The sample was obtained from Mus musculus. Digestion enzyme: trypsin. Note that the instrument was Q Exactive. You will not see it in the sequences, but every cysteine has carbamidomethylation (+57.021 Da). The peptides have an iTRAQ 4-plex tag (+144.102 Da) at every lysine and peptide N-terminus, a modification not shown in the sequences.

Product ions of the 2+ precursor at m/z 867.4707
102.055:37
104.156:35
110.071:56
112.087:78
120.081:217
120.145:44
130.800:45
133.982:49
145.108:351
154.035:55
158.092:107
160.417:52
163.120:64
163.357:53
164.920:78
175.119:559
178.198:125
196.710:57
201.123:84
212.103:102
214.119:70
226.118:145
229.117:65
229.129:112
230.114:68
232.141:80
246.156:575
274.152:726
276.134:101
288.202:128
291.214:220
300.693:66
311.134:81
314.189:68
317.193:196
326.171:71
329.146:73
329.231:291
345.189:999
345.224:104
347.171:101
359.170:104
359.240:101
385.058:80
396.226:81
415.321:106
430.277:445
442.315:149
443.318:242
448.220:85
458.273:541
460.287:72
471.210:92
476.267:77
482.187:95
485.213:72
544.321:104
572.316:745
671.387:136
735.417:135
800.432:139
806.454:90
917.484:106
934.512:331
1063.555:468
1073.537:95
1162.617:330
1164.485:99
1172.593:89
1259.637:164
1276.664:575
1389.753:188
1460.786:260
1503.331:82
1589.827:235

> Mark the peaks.
- 345.189: b2
- 572.316: b4
- 274.152: b1
- 1276.664: y11
- 246.156: y2
- 175.119: y1
- 458.273: b3
- 1063.555: y9
- 430.277: a3
- 145.108: cleaved tag
- 934.512: y8
- 1162.617: y10
- 1460.786: y13
- 120.081: F immonium
- 317.193: a2
- 1389.753: y12
- 1259.637: y11-NH3
- 800.432: b6
- 671.387: b5
- 735.417: y6
- 229.129: y2-NH3
- 158.092: y1-NH3
- 917.484: y8-NH3
- 544.321: a4
- 212.103: int. QT-H2O
- 359.240: y3
- 276.134: int. FQ
- 347.171: int. QAF
- 806.454: y7
- 448.220: int. AFQT
- 201.123: int. VE-CO
- 311.134: int. EQA-H2O
- 112.087: R-NH3 immonium
- 329.146: int. EQA
- 460.287: y4
- 214.119: int. NV
- 230.114: int. QT
- 229.117: int. VE
- 102.055: E immonium

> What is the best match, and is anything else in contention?
1. EAINVEQAFQTIAR, probability 99%

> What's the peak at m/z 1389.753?
The signal at m/z 1389.753 is annotated y12: the last 12 residues (INVEQAFQTIAR), charge 1+.

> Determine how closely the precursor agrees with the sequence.
The m/z calculates to 867.4688, so the error is +2.2 ppm.